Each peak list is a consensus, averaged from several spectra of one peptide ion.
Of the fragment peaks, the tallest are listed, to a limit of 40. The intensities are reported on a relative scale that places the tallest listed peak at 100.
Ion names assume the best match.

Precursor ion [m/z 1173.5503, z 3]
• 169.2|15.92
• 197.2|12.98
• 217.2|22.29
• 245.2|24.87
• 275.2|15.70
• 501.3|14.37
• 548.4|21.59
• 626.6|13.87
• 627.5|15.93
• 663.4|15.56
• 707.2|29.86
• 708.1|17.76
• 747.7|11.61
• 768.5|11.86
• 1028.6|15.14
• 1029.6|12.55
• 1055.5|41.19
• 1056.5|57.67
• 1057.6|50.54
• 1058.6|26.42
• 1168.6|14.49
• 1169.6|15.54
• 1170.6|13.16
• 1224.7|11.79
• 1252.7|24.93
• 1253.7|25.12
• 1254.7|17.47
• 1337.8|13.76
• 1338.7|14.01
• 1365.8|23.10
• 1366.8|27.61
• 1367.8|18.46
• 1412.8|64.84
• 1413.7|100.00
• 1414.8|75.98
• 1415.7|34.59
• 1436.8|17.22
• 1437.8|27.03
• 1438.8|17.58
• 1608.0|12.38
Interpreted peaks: y12 = 1412.8; b8 = 1056.5; y9 = 1055.5; y12^2+ = 707.2; b10 = 1252.7; b11 = 1365.8; y5 = 548.4; b12 = 1436.8; y3 = 275.2; y6 = 663.4; a8 = 1028.6; y10 = 1168.6; a11 = 1337.8; b6 = 768.5
Possible identities: {"RFGPYFC(cam)QPVIAGLGDDNVPFIC(cam)TMDC(cam)LGAK": "90%"}
Formula: C156H236N40O45S4; Matched intensity: 36%; Backbone bonds with an ion: 11 of 30

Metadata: The sample under study is from Zea mays. Fragmentation type: HCD. The fragment scans are low resolution (about ±0.5 m/z).